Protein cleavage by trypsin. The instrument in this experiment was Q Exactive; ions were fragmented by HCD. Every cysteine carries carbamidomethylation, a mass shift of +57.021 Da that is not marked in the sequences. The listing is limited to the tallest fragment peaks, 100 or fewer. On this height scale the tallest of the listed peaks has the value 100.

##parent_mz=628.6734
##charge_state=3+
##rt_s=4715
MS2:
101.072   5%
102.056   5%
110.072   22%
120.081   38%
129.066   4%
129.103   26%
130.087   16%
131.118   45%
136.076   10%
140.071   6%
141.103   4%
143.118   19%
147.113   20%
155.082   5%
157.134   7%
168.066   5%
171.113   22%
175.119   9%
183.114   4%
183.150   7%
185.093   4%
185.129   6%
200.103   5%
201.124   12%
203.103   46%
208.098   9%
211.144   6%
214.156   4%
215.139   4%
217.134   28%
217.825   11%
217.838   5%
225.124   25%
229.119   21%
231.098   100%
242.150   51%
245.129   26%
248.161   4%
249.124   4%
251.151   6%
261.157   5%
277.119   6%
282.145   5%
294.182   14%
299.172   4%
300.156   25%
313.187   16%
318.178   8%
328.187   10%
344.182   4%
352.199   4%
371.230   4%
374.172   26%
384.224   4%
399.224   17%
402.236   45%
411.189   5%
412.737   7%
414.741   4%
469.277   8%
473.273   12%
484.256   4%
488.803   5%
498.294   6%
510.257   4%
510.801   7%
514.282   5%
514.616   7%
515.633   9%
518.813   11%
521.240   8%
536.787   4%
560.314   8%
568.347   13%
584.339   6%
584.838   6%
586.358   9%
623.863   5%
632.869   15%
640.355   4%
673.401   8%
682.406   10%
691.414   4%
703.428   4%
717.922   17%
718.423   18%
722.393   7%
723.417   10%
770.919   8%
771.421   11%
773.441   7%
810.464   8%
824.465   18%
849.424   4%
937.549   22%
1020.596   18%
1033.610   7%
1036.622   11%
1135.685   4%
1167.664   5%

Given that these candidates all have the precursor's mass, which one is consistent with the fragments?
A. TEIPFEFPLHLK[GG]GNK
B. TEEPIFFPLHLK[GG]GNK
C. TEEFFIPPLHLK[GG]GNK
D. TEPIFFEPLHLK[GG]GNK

TEIPFEFPLHLK[GG]GNK, listed as A.

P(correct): 99%
Peaks accounted for:
| m/z | ion |
|---|---|
| 147.113 | y1 |
| 261.157 | y2 |
| 318.178 | y3 |
| 560.314 | y4 |
| 673.401 | y5 |
| 810.464 | y6 |
| 1020.596 | y8 |
| 510.801 | y8^2 |
| 1167.664 | y9 |
| 584.339 | y9^2 |
| 722.393 | y11^2 |
| 770.919 | y12^2 |
| 514.282 | y12^3 |
| 231.098 | b2 |
| 344.182 | b3 |
| 129.103 | y1-H2O |
| 130.087 | y1-NH3 |
| 203.103 | a2 |
| 374.172 | int PFE |
| 521.240 | int PFEF |
| 703.428 | int PLHLK[GG] |
| 102.056 | imm(E) |
| 110.072 | imm(H) |
| 120.081 | imm(F) |
| 514.616 | y12^3 M+1 |
| 584.838 | y9^2 M+1 |
| 771.421 | y12^2 M+1 |